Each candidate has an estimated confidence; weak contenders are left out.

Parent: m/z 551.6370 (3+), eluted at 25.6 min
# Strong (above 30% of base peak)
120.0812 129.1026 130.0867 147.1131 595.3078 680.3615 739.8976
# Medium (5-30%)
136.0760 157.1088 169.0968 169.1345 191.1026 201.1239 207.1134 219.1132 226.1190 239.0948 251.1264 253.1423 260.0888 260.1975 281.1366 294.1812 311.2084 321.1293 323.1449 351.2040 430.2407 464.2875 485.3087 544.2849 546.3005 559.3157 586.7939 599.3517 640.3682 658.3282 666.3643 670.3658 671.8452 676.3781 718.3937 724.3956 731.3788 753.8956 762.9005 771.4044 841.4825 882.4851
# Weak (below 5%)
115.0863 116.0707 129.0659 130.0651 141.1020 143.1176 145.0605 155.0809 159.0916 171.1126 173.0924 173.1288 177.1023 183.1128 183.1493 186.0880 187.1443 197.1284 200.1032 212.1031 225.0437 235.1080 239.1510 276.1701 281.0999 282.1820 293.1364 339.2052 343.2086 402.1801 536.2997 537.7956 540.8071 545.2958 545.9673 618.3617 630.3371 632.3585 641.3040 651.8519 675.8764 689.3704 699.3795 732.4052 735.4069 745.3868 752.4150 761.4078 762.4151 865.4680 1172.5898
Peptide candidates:
1. RVSSNNIFRDLGFK [0.99]
Calculated monoisotopic mass: 1651.8794 Da
Mass error: +5.9 ppm
Share of listed intensity explained: 62%
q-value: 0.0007
Species: Nitrospira moscoviensis
Neutral mass: 1651.889 Da
Annotation:
  120.08 imm F
  129.10 y1-H2O
  130.09 y1-NH3
  143.12 internal-LG-CO
  147.11 y1
  171.11 internal-LG
  207.11 b4-NH3++
  239.15 b2-NH3
  276.17 y2-H2O
  294.18 y2
  343.21 b3
  351.20 y3
  430.24 b4
  464.29 y4
  537.80 b9++
  544.28 b5
  546.30 y9-H2O++
  586.79 b10-NH3++
  595.31 b10++
  630.34 a6
  641.30 b6-NH3
  651.85 b11++
  658.33 b6
  671.85 b12-NH3++
  680.36 b12++
  718.39 y6-NH3
  739.90 y13-H2O++
  745.39 b13-NH3++
  753.90 b13++
  882.49 y7
  1172.59 b10-NH3

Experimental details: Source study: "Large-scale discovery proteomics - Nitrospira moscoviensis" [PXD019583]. The sample comes from Nitrospira moscoviensis. Sample details: strain: M-1; genome: NZ_CP011801.1; material: cells; medium: NOB mineral salts medium with nitrite; setting: membrane bioreactor, steady state; extract: membrane protein fraction (DDM solubilised). Digestion enzyme: trypsin. For these measurements the instrument was Q Exactive.